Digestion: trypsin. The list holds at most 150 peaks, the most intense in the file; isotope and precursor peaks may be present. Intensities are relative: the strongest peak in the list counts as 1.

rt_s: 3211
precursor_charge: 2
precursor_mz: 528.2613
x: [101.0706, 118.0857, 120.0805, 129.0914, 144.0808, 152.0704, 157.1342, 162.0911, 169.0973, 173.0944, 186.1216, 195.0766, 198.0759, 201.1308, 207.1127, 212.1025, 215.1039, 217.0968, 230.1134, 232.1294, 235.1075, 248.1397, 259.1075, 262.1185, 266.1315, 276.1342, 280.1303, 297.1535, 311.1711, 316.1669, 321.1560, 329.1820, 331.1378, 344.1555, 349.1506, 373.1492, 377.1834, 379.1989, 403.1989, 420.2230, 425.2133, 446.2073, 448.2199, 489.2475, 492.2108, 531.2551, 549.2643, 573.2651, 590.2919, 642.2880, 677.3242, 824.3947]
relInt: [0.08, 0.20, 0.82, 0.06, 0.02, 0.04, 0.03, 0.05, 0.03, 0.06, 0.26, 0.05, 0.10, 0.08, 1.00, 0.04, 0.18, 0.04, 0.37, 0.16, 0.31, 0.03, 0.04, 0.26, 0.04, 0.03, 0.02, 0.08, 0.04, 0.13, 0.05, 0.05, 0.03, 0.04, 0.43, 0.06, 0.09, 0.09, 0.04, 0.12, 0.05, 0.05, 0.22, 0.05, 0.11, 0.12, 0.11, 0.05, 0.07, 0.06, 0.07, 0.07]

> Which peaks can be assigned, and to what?
* 118.09 = y1
* 232.13 = y2
* 379.20 = y3
* 235.11 = b2
* 349.15 = b3
* 448.22 = b4
* 549.26 = b5
* 677.32 = b6
* 824.39 = b7
* 215.10 = y2-NH3
* 489.25 = y4-H2O
* 590.29 = y5-H2O
* 217.10 = b2-H2O
* 331.14 = b3-H2O
* 531.26 = b5-H2O
* 207.11 = a2
* 321.16 = a3
* 420.22 = a4
* 212.10 = int. TQ-H2O
* 230.11 = int. TQ
* 248.14 = int. QF-CO
* 262.12 = int. FN
* 276.13 = int. QF
* 311.17 = int. VTQ-H2O
* 329.18 = int. VTQ
* 377.18 = int. TQF
* 101.07 = immonium Q
* 120.08 = immonium F

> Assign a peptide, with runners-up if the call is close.
SFNVTQFNV (prob. 0.99)